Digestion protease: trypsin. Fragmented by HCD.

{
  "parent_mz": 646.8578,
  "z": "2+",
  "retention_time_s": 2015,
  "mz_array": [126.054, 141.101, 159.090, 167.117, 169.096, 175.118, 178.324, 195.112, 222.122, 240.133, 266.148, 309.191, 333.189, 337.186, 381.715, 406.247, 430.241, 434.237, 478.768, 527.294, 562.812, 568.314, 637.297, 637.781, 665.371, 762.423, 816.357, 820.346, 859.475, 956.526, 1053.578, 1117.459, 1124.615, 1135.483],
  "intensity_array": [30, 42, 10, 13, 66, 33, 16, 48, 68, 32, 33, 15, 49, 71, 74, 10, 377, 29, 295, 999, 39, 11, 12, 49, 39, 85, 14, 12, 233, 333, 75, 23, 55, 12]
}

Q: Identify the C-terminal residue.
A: Arginine [R].

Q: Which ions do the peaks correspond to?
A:
mz,ion
175.118,y1
568.314,y6
665.371,y7
333.189,y7 2+
762.423,y8
381.715,y8 2+
859.475,y9
430.241,y9 2+
956.526,y10
478.768,y10 2+
1053.578,y11
527.294,y11 2+
1124.615,y12
562.812,y12 2+
169.096,b2
240.133,b3
337.186,b4
434.237,b5
222.122,b3-H2O
141.101,a2
309.191,a4
167.117,int(PP-CO)
195.112,int(PP)
266.148,int(PAP)

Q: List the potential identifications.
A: APAPPPPPPAPGAR
Confidence: very strong